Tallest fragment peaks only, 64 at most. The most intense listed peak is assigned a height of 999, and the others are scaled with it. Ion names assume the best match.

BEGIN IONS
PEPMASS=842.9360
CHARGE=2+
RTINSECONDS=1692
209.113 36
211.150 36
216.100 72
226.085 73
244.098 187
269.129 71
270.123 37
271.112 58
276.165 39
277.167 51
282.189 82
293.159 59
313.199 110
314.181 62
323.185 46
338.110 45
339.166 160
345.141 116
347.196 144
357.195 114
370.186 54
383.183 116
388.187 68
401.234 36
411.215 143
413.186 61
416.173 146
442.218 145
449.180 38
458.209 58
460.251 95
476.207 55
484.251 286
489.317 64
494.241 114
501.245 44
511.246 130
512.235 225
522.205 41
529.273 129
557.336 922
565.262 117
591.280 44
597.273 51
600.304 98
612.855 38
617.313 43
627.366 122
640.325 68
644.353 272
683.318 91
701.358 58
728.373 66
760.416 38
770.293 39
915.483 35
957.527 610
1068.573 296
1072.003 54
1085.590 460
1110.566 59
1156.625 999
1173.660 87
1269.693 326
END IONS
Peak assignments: none
Best match: unassigned
Measured neutral mass: 1683.857 Da

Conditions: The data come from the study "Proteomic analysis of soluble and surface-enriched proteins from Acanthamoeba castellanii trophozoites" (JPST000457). Proteolysis was carried out with trypsin.